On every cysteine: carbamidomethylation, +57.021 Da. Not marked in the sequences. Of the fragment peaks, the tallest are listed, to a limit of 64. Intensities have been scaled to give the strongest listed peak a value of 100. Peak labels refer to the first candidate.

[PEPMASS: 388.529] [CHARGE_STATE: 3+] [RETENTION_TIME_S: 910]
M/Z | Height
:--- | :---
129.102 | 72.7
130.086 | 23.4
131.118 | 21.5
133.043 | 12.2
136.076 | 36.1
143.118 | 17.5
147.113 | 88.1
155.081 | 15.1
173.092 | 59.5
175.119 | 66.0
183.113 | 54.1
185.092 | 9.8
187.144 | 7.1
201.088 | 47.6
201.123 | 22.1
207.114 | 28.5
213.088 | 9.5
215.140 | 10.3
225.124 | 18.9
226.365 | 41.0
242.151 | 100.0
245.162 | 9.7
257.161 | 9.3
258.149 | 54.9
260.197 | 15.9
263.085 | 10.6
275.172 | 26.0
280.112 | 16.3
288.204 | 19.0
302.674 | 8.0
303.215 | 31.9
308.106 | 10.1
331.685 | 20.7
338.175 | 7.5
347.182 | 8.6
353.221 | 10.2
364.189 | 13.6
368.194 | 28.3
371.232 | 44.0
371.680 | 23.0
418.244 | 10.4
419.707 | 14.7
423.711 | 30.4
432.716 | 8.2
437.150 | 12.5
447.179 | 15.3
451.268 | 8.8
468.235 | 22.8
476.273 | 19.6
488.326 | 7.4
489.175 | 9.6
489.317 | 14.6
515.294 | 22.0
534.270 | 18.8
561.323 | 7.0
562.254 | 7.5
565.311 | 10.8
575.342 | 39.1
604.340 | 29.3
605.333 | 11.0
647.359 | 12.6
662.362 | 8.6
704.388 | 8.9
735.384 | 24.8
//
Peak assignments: {"y1": 175.119, "a2": 201.123, "y4 2+": 245.162, "y5 2+": 302.674, "y2": 303.215, "y6 2+": 368.194, "y7-H2O 2+": 423.711, "y7 2+": 432.716, "y8 2+": 468.235, "y4": 489.317, "y5": 604.340, "y6": 735.384}
Possible peptides:
#1 EVAEMDSVKR, probability 99%
Modifications: none
Chemical formula: C47H82N14O18S
Monoisotopic mass: 1162.5652 Da
Explained intensity: 20%
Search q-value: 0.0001
Taxon: Homo sapiens
Residues the ladder does not order: E1-V2, S7-V8

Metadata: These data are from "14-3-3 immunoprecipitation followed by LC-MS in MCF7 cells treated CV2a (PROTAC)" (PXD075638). The sample was sourced from Homo sapiens. The sample: strain: MCF7; material: cells; extract: pan-14-3-3 immunoprecipitation. For digestion, trypsin was used. These are HCD spectra acquired on Orbitrap Exploris 480.